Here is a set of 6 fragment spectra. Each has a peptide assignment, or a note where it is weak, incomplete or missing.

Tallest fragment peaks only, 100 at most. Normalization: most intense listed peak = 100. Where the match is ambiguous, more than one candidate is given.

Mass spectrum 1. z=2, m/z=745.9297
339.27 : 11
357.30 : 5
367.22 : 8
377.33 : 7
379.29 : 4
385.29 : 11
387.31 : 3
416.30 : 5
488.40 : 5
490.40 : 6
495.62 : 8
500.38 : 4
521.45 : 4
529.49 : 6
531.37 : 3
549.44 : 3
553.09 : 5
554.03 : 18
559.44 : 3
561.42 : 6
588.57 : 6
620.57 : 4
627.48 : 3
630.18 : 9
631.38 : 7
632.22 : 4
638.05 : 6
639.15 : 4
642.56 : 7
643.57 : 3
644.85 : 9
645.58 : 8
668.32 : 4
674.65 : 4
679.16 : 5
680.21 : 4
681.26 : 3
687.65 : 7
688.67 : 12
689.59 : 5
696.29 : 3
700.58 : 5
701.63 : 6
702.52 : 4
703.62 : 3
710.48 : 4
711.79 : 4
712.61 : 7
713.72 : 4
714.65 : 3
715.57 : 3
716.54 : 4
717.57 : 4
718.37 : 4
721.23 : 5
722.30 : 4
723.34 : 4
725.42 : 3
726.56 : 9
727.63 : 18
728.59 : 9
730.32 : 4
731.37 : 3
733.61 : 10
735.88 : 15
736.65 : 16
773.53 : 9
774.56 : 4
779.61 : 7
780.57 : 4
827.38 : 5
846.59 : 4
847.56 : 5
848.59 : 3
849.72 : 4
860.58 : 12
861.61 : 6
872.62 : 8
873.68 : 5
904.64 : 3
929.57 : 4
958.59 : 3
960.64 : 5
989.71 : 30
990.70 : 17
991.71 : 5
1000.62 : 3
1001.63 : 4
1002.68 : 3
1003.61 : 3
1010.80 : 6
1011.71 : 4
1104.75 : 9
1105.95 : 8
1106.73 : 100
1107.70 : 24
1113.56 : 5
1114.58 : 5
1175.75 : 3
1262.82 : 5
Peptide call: Q(deam)VGVPYIIVFLNK
Conf.: 95%
Intensity explained: 27%
Fragment matches: b(4)-H2O = 367.22; b(4) = 385.29; y(4) = 521.45; y(9)²⁺ = 554.03; y(5) = 620.57; y(6)-NH3 = 716.54; y(6) = 733.61; y(7) = 846.59; y(9) = 1106.73; y(9) 13C = 1107.70; y(11) = 1262.82

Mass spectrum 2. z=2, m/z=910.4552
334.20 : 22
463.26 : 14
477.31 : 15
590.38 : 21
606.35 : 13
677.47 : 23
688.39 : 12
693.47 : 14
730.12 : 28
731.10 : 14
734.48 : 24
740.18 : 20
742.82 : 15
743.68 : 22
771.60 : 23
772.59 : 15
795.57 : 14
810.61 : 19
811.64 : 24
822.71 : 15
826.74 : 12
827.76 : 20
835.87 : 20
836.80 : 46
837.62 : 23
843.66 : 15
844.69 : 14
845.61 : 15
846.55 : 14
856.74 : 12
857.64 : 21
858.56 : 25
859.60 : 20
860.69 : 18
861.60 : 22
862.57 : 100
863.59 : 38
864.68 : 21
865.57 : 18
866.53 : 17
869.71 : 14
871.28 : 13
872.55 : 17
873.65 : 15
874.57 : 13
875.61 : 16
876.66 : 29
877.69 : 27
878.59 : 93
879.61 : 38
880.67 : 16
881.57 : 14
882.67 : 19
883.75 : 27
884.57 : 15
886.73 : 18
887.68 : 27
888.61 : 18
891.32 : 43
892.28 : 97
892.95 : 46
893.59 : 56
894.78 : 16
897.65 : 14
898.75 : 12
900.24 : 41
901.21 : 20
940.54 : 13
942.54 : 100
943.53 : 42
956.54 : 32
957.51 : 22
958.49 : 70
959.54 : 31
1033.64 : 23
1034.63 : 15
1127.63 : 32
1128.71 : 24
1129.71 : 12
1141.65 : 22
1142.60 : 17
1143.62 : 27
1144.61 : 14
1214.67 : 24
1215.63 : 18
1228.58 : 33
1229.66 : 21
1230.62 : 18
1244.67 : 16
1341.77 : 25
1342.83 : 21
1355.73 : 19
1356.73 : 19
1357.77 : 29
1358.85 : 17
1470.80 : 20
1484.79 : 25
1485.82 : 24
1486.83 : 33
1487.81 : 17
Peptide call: no peptide assigned

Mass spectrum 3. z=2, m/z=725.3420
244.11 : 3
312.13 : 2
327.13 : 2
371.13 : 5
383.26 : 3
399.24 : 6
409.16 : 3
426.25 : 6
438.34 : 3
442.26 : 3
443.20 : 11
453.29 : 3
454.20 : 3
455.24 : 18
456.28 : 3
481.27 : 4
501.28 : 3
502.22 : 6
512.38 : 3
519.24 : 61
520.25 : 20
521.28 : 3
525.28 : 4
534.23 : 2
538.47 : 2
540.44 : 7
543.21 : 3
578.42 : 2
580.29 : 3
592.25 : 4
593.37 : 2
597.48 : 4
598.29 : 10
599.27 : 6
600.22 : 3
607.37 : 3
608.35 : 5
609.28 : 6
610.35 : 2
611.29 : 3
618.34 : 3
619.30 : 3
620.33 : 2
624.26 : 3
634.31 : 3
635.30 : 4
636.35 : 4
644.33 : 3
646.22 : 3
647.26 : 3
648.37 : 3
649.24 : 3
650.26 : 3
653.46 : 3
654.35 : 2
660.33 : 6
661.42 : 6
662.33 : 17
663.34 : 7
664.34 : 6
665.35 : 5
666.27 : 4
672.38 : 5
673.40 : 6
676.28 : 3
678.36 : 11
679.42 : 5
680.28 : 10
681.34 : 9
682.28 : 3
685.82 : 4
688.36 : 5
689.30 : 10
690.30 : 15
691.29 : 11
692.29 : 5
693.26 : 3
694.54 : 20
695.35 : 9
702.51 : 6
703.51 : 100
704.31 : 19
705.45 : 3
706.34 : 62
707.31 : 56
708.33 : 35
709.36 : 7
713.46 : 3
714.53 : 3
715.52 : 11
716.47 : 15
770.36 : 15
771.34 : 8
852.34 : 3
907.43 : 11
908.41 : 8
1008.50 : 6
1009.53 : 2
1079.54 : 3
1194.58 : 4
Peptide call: (+26)-TQDATHGNSLSHR
Conf.: 40%
Fragment matches: y(2) = 312.13; b(3) = 371.13; y(3) = 399.24; b(4) = 442.26; y(4) = 512.38; b(5)-H2O = 525.28; b(5) = 543.21; b(6) = 680.28; y(6) = 713.46; precursor-H2O²⁺ = 716.47; y(7) = 770.36; y(7) 13C = 771.34; y(8) = 907.43; y(8) 13C = 908.41; y(9) = 1008.50; y(9) 13C = 1009.53; y(10) = 1079.54; y(11) = 1194.58

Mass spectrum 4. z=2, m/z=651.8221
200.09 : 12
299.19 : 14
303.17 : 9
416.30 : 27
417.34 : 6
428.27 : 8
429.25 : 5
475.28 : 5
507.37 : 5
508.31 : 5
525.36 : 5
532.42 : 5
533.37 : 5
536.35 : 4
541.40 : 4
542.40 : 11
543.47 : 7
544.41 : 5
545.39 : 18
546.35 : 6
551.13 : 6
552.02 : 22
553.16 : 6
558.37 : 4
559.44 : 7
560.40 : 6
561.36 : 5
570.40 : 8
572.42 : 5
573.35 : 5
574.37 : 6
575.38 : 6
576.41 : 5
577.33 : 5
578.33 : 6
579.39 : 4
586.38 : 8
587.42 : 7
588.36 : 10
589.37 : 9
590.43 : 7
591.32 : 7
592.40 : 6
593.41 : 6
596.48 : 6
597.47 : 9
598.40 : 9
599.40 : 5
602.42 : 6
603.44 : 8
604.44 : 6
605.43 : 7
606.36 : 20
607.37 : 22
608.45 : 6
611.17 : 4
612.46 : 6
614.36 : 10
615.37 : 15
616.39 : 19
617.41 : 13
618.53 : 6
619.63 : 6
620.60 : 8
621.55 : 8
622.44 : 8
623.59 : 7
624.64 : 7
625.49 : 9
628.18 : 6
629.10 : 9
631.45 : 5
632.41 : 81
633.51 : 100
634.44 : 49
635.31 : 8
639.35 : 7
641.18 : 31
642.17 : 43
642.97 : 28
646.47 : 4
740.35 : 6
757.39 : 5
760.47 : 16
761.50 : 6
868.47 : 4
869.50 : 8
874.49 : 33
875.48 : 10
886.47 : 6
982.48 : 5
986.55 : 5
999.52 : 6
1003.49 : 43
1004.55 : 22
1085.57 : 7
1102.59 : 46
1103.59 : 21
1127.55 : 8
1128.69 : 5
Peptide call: AQVENNTELQR picked at isotope +1
Conf.: 99%
Intensity explained: 37%
Fragment matches: b(2) = 200.09; b(3) = 299.19; y(2) = 303.17; y(3) = 416.30; y(3) 13C = 417.34; b(4) = 428.27; b(5)-NH3 = 525.36; b(5) = 542.40; y(4) = 545.39; y(4) 13C = 546.35; y(9)²⁺ = 552.02; b(6)-NH3 = 639.35; precursor-H2O²⁺ = 642.17; y(5) = 646.47; b(7)-NH3 = 740.35; b(7) = 757.39; y(6) = 760.47; y(6) 13C = 761.50; b(8)-H2O = 868.47; y(7) = 874.49; y(7) 13C = 875.48; b(8) = 886.47; b(9)-NH3 = 982.48; y(8)-NH3 = 986.55; b(9) = 999.52; y(8) = 1003.49; y(8) 13C = 1004.55; y(9)-NH3 = 1085.57; y(9) = 1102.59; y(9) 13C = 1103.59; b(10) = 1127.55; b(10) 13C = 1128.69

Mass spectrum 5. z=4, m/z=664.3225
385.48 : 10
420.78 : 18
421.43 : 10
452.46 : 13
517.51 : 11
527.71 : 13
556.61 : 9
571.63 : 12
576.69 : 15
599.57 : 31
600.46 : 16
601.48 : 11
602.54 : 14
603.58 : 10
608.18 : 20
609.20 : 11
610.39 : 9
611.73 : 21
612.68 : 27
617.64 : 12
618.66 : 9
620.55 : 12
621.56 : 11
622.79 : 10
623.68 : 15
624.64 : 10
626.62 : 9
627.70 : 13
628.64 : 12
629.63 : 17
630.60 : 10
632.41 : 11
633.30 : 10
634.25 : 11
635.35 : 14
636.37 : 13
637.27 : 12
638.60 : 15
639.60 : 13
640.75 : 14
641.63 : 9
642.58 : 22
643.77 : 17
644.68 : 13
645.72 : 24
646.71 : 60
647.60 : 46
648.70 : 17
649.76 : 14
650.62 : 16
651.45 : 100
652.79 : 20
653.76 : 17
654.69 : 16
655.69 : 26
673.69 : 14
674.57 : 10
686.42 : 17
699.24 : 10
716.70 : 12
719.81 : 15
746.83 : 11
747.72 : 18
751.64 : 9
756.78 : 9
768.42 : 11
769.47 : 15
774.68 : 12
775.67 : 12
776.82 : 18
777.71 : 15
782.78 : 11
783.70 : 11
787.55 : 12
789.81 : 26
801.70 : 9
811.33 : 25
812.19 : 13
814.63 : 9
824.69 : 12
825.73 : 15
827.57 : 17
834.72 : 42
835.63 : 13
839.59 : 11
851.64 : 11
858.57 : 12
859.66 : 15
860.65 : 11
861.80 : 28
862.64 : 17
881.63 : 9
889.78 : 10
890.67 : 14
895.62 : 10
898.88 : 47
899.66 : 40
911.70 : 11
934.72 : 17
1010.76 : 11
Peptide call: HSQVFSTAEDNQSAVTIHVLQ(deam)GER
Conf.: 55%
Could also be: HSQVFSTAEDN(deam)QSAVTIHVLQGER, probability 25%; HSQVFSTAEDNQ(deam)SAVTIHVLQGER, probability 10%
Fragment matches (first sequence): b(6) = 686.42; y(15)²⁺ = 834.72; y(16)²⁺ = 898.88

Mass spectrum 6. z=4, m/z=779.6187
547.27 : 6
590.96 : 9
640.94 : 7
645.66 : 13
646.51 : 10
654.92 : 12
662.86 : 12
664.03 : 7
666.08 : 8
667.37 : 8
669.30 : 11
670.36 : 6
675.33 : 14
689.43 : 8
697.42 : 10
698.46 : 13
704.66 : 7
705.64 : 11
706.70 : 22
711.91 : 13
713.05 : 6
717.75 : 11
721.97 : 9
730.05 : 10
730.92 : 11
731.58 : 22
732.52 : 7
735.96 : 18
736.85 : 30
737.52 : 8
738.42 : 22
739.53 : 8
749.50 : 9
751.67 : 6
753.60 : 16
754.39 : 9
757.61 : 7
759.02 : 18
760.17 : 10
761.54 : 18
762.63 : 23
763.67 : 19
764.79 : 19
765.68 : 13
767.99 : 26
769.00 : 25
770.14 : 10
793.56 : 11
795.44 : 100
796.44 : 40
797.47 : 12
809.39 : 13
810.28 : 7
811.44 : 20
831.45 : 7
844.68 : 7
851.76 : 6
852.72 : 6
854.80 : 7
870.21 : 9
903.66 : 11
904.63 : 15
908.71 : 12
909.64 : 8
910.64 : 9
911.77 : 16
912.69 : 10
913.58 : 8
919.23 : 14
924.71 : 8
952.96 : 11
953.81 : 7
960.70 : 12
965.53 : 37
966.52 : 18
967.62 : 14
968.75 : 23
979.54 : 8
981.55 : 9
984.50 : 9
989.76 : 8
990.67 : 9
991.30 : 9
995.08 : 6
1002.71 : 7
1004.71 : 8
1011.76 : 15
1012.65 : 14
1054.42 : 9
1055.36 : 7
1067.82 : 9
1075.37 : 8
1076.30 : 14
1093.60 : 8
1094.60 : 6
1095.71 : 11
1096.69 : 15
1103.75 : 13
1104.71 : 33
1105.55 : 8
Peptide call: FDHHSIVGDNW(ox)SPSLNLSQGLGDDFTLK
Conf.: 30%
Could also be: FDHHSIVGDNWSP(ox)SLNLSQGLGDDFTLK, probability 25%; FDH(ox)HSIVGDNWSPSLNLSQGLGDDFTLK, probability 5%; FDHH(ox)SIVGDNWSPSLNLSQGLGDDFTLK, probability 5%
Fragment matches (first sequence): b(20)³⁺ = 736.85; b(6) = 737.52; y(6) = 738.42; y(6) 13C = 739.53; y(7) = 795.44; y(7) 13C = 796.44; y(9) = 965.53; y(9) 13C = 966.52; b(17)²⁺ = 968.75; b(19)²⁺ = 1076.30; y(10) = 1093.60; y(10) 13C = 1094.60; b(20)²⁺ = 1104.71

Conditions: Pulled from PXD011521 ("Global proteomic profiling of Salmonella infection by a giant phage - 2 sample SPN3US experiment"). Proteolytic enzyme: trypsin. Acquisition instrument: LTQ Orbitrap Velos. Fragments were measured at unit resolution, so match them within 0.5 m/z.